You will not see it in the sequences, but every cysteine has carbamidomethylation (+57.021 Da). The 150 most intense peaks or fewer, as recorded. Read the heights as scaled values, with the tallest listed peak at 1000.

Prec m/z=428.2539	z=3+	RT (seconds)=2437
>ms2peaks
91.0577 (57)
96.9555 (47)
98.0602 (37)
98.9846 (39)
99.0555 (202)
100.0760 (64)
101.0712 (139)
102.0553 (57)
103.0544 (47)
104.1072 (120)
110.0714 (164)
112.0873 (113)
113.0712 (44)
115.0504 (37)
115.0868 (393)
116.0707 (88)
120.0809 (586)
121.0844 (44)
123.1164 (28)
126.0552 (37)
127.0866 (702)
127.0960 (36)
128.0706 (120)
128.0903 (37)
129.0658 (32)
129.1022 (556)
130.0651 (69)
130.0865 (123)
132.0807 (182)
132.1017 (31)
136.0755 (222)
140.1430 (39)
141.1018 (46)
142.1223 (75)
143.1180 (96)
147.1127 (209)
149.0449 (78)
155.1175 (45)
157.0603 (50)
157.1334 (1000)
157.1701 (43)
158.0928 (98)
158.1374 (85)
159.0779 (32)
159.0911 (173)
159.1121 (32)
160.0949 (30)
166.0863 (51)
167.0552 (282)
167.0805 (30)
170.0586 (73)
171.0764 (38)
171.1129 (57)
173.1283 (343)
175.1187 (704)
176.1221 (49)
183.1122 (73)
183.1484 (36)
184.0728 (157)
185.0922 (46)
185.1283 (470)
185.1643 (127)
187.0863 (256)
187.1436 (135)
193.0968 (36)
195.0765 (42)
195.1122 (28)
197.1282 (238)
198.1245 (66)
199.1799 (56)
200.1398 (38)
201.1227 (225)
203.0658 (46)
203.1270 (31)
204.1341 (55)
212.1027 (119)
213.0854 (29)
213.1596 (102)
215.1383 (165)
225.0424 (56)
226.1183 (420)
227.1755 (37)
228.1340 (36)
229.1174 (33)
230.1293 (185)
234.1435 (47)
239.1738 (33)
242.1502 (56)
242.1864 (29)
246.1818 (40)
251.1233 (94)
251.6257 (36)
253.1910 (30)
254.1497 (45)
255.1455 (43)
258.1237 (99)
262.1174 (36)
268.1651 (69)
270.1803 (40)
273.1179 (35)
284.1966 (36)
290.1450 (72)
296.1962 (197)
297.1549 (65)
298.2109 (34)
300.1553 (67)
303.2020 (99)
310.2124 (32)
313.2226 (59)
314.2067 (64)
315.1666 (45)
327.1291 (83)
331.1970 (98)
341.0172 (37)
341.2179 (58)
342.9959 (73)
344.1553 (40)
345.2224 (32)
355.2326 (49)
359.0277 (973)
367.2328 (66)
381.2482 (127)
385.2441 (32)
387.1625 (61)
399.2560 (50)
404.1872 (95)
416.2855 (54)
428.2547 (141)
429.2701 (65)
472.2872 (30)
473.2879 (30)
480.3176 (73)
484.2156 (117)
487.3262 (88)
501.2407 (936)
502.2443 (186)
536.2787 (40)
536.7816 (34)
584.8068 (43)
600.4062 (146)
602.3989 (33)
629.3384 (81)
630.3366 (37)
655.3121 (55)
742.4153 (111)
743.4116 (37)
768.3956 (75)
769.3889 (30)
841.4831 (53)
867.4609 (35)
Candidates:
1. AILTVLK[+43.0058]PNDR | 90%
Modified residues: carbamylation on K7
Formula: C56H99N17O17
Bonds covered: 7 of 10
Measured neutral mass: 1281.740 Da
Ion assignments: y1 at 175.1187, y2 at 290.1450, y3 at 404.1872, y4 at 501.2407, y4^2+ at 251.1233, b2 at 185.1283, b3 at 298.2109, b4 at 399.2560, y1-NH3 at 158.0928, y2-NH3 at 273.1179, y3-NH3 at 387.1625, y4-NH3 at 484.2156, y5-NH3 at 655.3121, y6-NH3 at 768.3956, y7-NH3 at 867.4609, b4-H2O at 381.2482, b5-H2O at 480.3176, a2 at 157.1334, prec^3+ at 428.2547, int LTV-H2O at 296.1962, int LTV at 314.2067, int PND at 327.1291, imm. R-NH3 at 112.0873, a2 M+1 at 158.1374, y1 M+1 at 176.1221, y4^2+ M+1 at 251.6257, y4 M+1 at 502.2443

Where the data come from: Proteins were cut into peptides with trypsin. Fragmentation | HCD.